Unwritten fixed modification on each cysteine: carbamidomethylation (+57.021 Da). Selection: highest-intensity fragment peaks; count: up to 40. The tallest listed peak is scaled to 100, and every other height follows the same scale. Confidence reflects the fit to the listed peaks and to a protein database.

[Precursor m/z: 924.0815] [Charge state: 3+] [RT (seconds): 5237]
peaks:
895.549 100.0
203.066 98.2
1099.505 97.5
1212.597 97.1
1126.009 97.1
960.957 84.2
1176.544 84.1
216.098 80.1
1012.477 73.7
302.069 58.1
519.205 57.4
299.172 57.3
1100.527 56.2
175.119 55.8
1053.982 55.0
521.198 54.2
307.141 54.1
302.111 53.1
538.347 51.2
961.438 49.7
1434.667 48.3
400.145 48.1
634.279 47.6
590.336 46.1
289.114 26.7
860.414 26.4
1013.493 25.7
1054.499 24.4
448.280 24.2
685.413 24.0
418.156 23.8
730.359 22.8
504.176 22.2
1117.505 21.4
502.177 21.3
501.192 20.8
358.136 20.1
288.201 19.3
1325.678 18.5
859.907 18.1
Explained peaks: 175.119 = y1; 203.066 = b2; 216.098 = int SQ; 288.201 = y2; 400.145 = b4-18; 418.156 = b4; 448.280 = y7^2; 501.192 = b5-18; 502.177 = b5-17; 519.205 = b5; 538.347 = y4; 685.413 = y5; 730.359 = y12^2; 859.907 = y15^2; 860.414 = y15^2 13C; 895.549 = y7; 960.957 = y17^2; 1053.982 = y19^2; 1117.505 = y21-17^2; 1126.009 = y21^2; 1176.544 = y22^2
Suggested sequence: SDSQTGSSVSDGSDQSSM[Oxidation]DPIFHLLR isolated at M+1
Probability: 0.90
Other possibilities: none found
Modifications: oxidation on M18 | Molecular formula: C112H177N33O47S | Share of listed intensity explained: 53% | Backbone bonds with an ion: 12 of 25 | Stretches of unproven order: S1-D2, S3-Q4, G6-S7, S8-V9, S10-D11, G12-D14, Q15-D19, P20-I21, H23-L24
Probable co-eluting peptide: GNADYILSGSYDGLICK (2+, m/z 923.44): 307.141 = y2; 358.136 = b4; 521.198 = b5; 590.336 = y5; 634.279 = b6; 1012.477 = y9; 1099.505 = y10; 1212.597 = y11; 1325.678 = y12

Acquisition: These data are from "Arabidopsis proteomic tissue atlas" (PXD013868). Species sampled: Arabidopsis thaliana. The protein sample was treated with trypsin for digestion. The mass spectrometer used was Q Exactive HF, with HCD as the fragmentation method.